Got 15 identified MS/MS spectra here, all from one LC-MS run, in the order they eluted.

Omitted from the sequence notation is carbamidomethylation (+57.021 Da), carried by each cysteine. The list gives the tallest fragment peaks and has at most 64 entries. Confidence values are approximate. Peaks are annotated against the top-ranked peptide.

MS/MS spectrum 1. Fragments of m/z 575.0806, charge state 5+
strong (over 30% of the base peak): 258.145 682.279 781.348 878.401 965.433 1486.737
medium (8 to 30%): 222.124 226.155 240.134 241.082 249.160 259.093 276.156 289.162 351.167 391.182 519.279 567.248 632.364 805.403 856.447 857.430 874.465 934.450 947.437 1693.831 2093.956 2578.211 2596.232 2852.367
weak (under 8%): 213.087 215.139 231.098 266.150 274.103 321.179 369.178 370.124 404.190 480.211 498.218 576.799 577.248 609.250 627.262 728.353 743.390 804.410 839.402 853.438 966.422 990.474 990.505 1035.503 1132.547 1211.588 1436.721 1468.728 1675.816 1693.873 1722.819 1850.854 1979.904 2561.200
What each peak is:
276.156,y2
391.182,y3
519.279,y4
632.364,y5
874.465,y7
1132.547,y9
1486.737,y13
856.447,y15^2
258.145,b2
2596.232,b22
743.390,y6-NH3
857.430,y7-NH3
1468.728,y13-H2O
1693.873,y15-H2O
240.134,b2-H2O
369.178,b3-H2O
498.218,b4-H2O
627.262,b5-H2O
1722.819,b15-NH3
1850.854,b16-H2O
1979.904,b17-H2O
2093.956,b18-H2O
2578.211,b22-H2O
Proposed peptide: EKEEEEEEKPKPGSIEENQLKDEK
Certainty: highly likely
Alternatives: none close
Modifications: none; Elemental formula: C120H195N31O50; Share of listed intensity explained: 35%; Measured neutral mass: 2870.367 Da; Residues whose order the peaks leave open: E1-K2, E3-K9, P10-K11, P12-I15, N18-Q19, E23-K24

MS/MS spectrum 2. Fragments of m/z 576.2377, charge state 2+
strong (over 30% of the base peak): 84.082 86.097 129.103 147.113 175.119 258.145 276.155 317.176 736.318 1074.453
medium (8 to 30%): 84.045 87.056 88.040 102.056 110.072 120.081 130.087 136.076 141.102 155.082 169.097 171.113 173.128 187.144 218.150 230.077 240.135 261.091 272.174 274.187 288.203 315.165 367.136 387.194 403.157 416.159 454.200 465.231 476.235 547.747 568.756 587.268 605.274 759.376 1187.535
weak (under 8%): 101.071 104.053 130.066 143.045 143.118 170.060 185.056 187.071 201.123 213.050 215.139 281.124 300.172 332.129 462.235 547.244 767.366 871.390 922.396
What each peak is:
147.113,y1
276.155,y2
476.235,y4
605.274,y5
736.318,y6
922.396,y7
230.077,b2
416.159,b3
129.103,y1-H2O
130.087,y1-NH3
258.145,y2-H2O
587.268,y5-H2O
213.050,b2-NH3
87.056,a1
332.129,int MEA
84.045,immonium E-H2O
84.082,immonium K-NH3
88.040,immonium D
102.056,immonium E
104.053,immonium M
Proposed peptide: NDWMEAEEK
Certainty: almost certain
Alternatives: none close
Modifications: none; Elemental formula: C48H70N12O19S; Share of listed intensity explained: 39%; Measured neutral mass: 1150.461 Da; Residues whose order the peaks leave open: N1-D2, A6-E7

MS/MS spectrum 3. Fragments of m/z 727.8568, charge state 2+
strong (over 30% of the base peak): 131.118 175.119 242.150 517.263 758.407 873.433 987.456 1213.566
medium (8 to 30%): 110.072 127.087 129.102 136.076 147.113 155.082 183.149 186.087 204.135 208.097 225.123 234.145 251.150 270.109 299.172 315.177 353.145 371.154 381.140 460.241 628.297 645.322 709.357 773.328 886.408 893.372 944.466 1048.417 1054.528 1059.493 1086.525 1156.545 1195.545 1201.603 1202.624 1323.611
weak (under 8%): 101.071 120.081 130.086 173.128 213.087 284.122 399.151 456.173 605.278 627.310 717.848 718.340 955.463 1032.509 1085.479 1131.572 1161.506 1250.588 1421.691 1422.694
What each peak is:
147.113,y1
234.145,y2
460.241,y4
517.263,y5
645.322,y6
758.407,y7
873.433,y8
944.466,y9
1059.493,y10
1156.545,y11
1213.566,y12
242.150,b2
299.172,b3
129.102,y1-H2O
130.086,y1-NH3
627.310,y6-H2O
628.297,y6-NH3
1195.545,y12-H2O
1323.611,y13-H2O
225.123,b2-NH3
127.087,int GP-CO
155.082,int GP
186.087,int QG
213.087,int PD
270.109,int GPD
284.122,int PDA
371.154,int GPES
399.151,int PDAD
101.071,immonium Q
Proposed peptide: LQGPDADLQGPESK
Certainty: almost certain
Alternatives: none close
Modifications: none; Elemental formula: C61H99N17O24; Share of listed intensity explained: 60%; Measured neutral mass: 1453.699 Da; Residues whose order the peaks leave open: L1-Q2, P11-E12

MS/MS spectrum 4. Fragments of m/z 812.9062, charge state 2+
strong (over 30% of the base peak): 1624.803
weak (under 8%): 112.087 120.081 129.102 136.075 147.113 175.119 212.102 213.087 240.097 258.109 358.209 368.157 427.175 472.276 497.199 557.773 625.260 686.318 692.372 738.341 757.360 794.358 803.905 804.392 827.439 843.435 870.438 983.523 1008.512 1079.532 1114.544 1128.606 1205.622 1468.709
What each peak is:
175.119,y1
1128.606,y9
240.097,b2
368.157,b3
497.199,b4
625.260,b5
738.341,b6
686.318,y5-NH3
757.360,y6-NH3
870.438,y7-NH3
983.523,y8-NH3
212.102,a2
803.905,precursor-H2O^2
804.392,precursor-NH3^2
1624.803,precursor
112.087,immonium R-NH3
Proposed peptide: [-17.0265]-QQQEQLLAEENRR
Certainty: almost certain
Alternatives: none close
Modifications: cyclisation to pyroglutamate on the N-terminus; Elemental formula: C66H109N23O25; Share of listed intensity explained: 78%; Measured neutral mass: 1623.798 Da; Residues whose order the peaks leave open: Q1-Q2, L7-R12

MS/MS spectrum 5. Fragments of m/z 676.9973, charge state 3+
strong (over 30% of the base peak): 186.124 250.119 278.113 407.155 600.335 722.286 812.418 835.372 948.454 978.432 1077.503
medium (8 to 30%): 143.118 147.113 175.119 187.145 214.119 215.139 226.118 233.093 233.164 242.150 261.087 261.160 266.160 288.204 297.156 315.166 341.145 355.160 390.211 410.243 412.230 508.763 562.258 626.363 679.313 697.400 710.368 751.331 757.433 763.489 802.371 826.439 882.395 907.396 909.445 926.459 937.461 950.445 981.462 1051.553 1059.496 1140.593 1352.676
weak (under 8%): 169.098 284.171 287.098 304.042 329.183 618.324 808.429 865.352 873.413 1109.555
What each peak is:
147.113,y1
284.171,y2
412.230,y4
626.363,y6
697.400,y7
826.439,y8
1051.553,y10
261.160,b2
907.396,b8
978.432,b9
873.413,b17^2
266.160,y2-H2O
808.429,y8-H2O
233.164,a2
Proposed peptide: LFSSHDYGAPQEATLGAHK
Certainty: almost certain
Alternatives: none close
Modifications: none; Elemental formula: C90H133N25O29; Share of listed intensity explained: 17%; Measured neutral mass: 2027.970 Da; Residues whose order the peaks leave open: L1-F2, S3-G8, P10-Q11, T14-L15, G16-A17
Further peaks fit a co-eluting peptide: NYELLCGDNTR (2+, m/z 677.80): y1 175.119, b2 278.113, y3 390.211, b3 407.155, y5 562.258, y6 722.286, y7 835.372, y8 948.454, y9 1077.503

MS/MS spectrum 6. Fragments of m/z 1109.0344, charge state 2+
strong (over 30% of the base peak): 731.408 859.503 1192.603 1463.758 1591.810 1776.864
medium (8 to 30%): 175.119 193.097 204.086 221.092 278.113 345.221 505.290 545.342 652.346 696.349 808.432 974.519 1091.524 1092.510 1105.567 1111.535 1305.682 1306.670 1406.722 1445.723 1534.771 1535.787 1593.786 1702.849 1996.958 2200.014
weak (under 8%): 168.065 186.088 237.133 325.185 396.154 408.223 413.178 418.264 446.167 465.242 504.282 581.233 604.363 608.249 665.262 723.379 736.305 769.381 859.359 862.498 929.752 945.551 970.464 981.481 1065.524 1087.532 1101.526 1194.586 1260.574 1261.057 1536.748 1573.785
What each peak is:
175.119,y1
345.221,y3
545.342,y5
731.408,y7
859.503,y8
974.519,y9
1105.567,y10
1192.603,y11
1305.682,y12
1406.722,y13
1463.758,y14
1534.771,y15
1591.810,y16
1776.864,y18
970.464,y19^2
1996.958,y20
221.092,b2
278.113,b3
1445.723,y14-H2O
723.379,y14-H2O^2
1573.785,y16-H2O
1702.849,y17-NH3
608.249,b6-H2O
665.262,b7-H2O
736.305,b8-H2O
193.097,a2
186.088,int GQ
1535.787,y15 iso1
Proposed peptide: GYGYGQGAGTLSMDKGESLGIR
Certainty: almost certain
Alternatives: none close
Modifications: none; Elemental formula: C94H149N27O33S; Share of listed intensity explained: 71%; Measured neutral mass: 2216.054 Da; Residues whose order the peaks leave open: G1-Y2, G5-Q6, G16-E17, S18-L19, G20-I21

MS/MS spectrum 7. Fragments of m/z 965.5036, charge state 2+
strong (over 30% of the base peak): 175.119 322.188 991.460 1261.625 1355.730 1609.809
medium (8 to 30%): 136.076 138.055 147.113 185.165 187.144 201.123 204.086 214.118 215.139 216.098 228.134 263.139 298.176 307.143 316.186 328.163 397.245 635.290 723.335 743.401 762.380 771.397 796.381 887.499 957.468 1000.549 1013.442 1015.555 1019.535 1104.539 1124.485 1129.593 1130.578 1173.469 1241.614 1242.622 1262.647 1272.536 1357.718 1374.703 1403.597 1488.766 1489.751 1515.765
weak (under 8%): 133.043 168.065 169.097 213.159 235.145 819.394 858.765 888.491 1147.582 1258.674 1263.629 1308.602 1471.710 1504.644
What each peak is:
175.119,y1
887.499,y8
1015.555,y9
1258.674,y12
1355.730,y13
1515.765,y14
215.139,b2
316.186,b3
298.176,b3-H2O
397.245,b4-H2O
187.144,a2
133.043,immonium C(cam)
Proposed peptide: TLTVCPGSVQPLSSQSLR
Certainty: highly likely
Alternatives: none close
Modifications: only the fixed ones; Elemental formula: C81H140N24O28S; Share of listed intensity explained: 25%; Measured neutral mass: 1928.993 Da; Residues whose order the peaks leave open: T1-L2, G7-V9, P11-L17

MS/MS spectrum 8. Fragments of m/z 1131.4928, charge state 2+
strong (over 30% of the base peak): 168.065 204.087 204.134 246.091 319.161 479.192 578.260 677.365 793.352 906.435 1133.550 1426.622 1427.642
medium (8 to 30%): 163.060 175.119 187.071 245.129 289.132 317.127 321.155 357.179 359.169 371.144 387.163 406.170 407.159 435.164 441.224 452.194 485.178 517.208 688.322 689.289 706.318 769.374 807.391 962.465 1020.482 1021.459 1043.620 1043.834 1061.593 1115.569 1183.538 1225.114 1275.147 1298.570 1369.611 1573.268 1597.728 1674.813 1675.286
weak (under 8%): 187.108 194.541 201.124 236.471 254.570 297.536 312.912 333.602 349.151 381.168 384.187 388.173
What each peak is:
204.134,y2
319.161,y3
479.192,y4
578.260,y5
706.318,y6
793.352,y7
906.435,y8
1020.482,y9
1183.538,y10
1298.570,y11
1369.611,y12
1426.622,y13
246.091,b3
317.127,b4
187.108,y2-NH3
689.289,y6-NH3
289.132,a4
187.071,int GE
201.124,int LS
349.151,int GGAY
357.179,int GEGL
407.159,int YGEG
Proposed peptide: MGGAYGEGLGADYNLSQVCDGK
Certainty: almost certain
Alternatives: none close
Modifications: only the fixed ones; Elemental formula: C94H144N26O35S2; Share of listed intensity explained: 48%; Measured neutral mass: 2260.971 Da; Residues whose order the peaks leave open: M1-G3, Y5-L9, G21-K22

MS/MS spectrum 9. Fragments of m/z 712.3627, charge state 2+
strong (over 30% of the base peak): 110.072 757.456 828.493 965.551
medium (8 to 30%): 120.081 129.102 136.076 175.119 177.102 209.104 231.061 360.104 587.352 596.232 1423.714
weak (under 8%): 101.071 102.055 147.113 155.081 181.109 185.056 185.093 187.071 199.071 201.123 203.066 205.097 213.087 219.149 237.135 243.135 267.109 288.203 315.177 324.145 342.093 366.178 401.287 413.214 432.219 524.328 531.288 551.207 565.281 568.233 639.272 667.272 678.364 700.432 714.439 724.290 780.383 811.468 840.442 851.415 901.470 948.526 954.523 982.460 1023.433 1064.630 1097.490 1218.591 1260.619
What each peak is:
175.119,y1
288.203,y2
401.287,y3
587.352,y5
700.432,y6
757.456,y7
828.493,y8
965.551,y9
1064.630,y10
231.061,b2
360.104,b3
596.232,b5
667.272,b6
724.290,b7
1023.433,b10
811.468,y8-NH3
948.526,y9-NH3
342.093,b3-H2O
203.066,a2
568.233,a5
639.272,a6
1423.714,precursor
181.109,int HA-CO
187.071,int GE
209.104,int HA
237.135,int VH
243.135,int EL
366.178,int EVH
102.055,immonium E
110.072,immonium H
Proposed peptide: DDEVHAGLGELLR
Certainty: almost certain
Alternatives: none close
Modifications: none; Elemental formula: C60H98N18O22; Share of listed intensity explained: 76%; Measured neutral mass: 1422.711 Da; Residues whose order the peaks leave open: G9-E10

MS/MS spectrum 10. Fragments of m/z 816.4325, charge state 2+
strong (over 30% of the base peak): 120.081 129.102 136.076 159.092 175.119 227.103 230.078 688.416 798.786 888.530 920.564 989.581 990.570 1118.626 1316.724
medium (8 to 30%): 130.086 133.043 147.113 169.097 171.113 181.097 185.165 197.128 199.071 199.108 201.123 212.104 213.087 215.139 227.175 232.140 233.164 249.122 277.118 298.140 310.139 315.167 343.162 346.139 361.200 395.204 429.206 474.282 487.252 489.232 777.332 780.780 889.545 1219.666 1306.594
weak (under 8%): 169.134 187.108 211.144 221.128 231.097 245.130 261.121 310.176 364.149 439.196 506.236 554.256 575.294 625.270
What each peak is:
175.119,y1
361.200,y2
474.282,y3
688.416,y5
888.530,y7
989.581,y8
1118.626,y9
1219.666,y10
1316.724,y11
187.108,b2
169.097,b2-H2O
298.140,b3-H2O
159.092,immonium W
Proposed peptide: VSEPTETSLTLLWR
Certainty: almost certain
Alternatives: none close
Modifications: none; Elemental formula: C73H118N18O24; Share of listed intensity explained: 34%; Measured neutral mass: 1630.850 Da; Residues whose order the peaks leave open: V1-S2, S8-L9, T10-L11

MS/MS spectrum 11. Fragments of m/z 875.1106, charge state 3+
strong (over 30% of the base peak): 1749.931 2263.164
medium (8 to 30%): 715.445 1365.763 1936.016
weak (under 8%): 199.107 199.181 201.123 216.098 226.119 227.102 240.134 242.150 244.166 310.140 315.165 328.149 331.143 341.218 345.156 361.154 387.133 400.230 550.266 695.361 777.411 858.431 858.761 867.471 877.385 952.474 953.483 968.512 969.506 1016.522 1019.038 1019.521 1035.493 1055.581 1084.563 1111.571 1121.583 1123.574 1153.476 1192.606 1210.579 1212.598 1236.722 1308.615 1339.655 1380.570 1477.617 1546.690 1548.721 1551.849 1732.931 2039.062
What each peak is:
715.445,y7
1055.581,y10
1365.763,y13
1551.849,y14
1749.931,y16
1936.016,y17
968.512,y17^2
1019.038,y18^2
2263.164,y20
201.123,b2
361.154,b3
1123.574,y20-NH3^2
199.107,int PT
226.119,int PQ
227.102,int PE
310.140,int PET-H2O
328.149,int PET
387.133,int CPE
695.361,int PTWPGR
Proposed peptide: SLCPETWPTWPGRPQDGVTVLAR
Certainty: highly likely
Alternatives: none close
Modifications: only the fixed ones; Elemental formula: C117H179N33O34S; Share of listed intensity explained: 75%; Measured neutral mass: 2622.310 Da; Residues whose order the peaks leave open: S1-L2, P4-E5, P8-T9, P11-R13, P14-D16, G17-R23

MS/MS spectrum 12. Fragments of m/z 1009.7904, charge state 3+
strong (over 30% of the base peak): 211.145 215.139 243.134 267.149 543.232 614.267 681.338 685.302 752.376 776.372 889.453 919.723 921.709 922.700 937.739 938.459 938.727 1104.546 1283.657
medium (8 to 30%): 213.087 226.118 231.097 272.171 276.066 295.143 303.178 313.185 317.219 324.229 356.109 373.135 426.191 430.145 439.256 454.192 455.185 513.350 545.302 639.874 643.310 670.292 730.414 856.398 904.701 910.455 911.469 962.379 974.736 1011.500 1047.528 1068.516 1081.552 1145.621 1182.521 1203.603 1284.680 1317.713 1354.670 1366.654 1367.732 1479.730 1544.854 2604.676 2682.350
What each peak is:
317.219,y3
681.338,y6
752.376,y7
938.459,y8
1182.521,y10
1366.654,y12
1479.730,y13
295.143,b2
267.149,a2
Proposed peptide: FFETCDLDNDKYIALDEWAGCFGIK
Certainty: highly likely
Alternatives: none close
Modifications: only the fixed ones; Elemental formula: C137H195N31O43S2; Share of listed intensity explained: 16%; Measured neutral mass: 3026.349 Da; Residues whose order the peaks leave open: E3-Y12, A14-L15, D16-E17, G20-F22, G23-K25

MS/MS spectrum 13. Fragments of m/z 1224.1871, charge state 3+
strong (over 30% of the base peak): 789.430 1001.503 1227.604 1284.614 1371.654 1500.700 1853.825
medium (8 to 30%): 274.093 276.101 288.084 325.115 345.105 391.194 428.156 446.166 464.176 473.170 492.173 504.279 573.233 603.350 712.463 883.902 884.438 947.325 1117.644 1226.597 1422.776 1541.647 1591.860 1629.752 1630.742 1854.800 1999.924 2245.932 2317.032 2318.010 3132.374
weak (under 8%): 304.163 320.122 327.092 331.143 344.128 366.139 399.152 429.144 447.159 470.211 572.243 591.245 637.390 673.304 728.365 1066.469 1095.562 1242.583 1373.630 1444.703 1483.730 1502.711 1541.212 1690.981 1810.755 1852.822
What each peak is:
304.163,y2
391.194,y3
504.279,y4
603.350,y5
789.430,y6
1001.503,y8
1227.604,y10
1284.614,y11
1371.654,y12
1500.700,y13
1629.752,y14
883.902,y15^2
1853.825,y16
1066.469,y18^2
2318.010,y20
327.092,b4-NH3
473.170,b5-H2O
572.243,b6-H2O
573.233,b6-NH3
1630.742,y14 iso1
Proposed peptide: NGDGFVDQDEYIADMFSHEESGPEPDWVLSER
Certainty: highly likely
Alternatives: none close
Modifications: none; Elemental formula: C159H224N40O59S; Share of listed intensity explained: 56%; Measured neutral mass: 3669.539 Da; Residues whose order the peaks leave open: N1-I12, A13-D14, M15-F16, P23-E24, P25-D26, E31-R32

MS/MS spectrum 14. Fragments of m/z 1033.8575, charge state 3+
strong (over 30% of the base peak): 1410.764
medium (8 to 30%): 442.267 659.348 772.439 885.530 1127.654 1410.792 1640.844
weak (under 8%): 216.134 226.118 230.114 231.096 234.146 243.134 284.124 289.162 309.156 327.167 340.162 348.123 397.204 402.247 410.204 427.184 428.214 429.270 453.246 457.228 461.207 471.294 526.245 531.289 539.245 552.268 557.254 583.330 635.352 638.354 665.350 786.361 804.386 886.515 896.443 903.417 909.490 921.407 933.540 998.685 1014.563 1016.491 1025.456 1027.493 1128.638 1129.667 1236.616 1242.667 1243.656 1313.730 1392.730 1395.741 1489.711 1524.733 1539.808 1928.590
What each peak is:
289.162,y2
402.247,y3
531.289,y4
659.348,y5
772.439,y6
885.530,y7
1014.563,y8
1127.654,y9
1242.667,y10
1313.730,y11
1410.764,y12
1539.808,y13
1640.844,y14
921.407,b8
1392.730,y12-H2O
1016.491,b9-H2O
230.114,int TQ
231.096,int TE
243.134,int EL
284.124,int PAD
309.156,int PTQ-H2O
327.167,int PTQ
348.123,int MSE
428.214,int PTQT
461.207,int SEML
Proposed peptide: VMSEMLTELVPTQTEPADLELLQELNR
Certainty: almost certain
Alternatives: none close
Modifications: none; Elemental formula: C133H223N33O47S2; Share of listed intensity explained: 67%; Measured neutral mass: 3098.551 Da; Residues whose order the peaks leave open: V1-E8, L9-Q13, N26-R27

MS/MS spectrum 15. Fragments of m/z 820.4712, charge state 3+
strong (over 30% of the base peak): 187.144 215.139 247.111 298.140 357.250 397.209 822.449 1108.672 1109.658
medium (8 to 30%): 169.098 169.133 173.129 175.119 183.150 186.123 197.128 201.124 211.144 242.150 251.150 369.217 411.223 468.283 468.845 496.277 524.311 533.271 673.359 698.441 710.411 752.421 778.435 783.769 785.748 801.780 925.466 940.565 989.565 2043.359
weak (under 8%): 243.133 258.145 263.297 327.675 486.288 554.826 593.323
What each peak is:
357.250,y3
486.288,y4
698.441,y6
940.565,y8
1108.672,y10
554.826,y10^2
989.565,y18^2
215.139,b2
710.411,b7
468.283,y4-H2O
197.128,b2-H2O
593.323,b6-H2O
187.144,a2
298.140,int PAE
397.209,int VPAE
411.223,int PALE
496.277,int PAEVV
524.311,int PALEL
Proposed peptide: TLVPAEVVSENVIPALELVEPIK
Certainty: highly likely
Alternatives: none close
Modifications: none; Elemental formula: C113H191N25O35; Share of listed intensity explained: 50%; Measured neutral mass: 2458.392 Da; Residues whose order the peaks leave open: T1-L2, V3-A5, E6-V7, V8-I13, P14-A15, L16-E17, L18-V19, P21-K23

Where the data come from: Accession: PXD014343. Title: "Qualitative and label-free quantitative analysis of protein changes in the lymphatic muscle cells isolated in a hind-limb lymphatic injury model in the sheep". Sample: Ovis aries. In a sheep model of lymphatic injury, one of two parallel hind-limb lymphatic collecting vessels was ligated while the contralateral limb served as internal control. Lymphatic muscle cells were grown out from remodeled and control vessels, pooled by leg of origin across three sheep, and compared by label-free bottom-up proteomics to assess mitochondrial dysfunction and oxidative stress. The sample: material: primary lymphatic muscle cells (cultured); medium: DMEM high glucose with 10% fetal bovine serum; pooling: cells pooled from three sheep by leg of origin. The protease here was trypsin. Spectra were acquired on Q Exactive.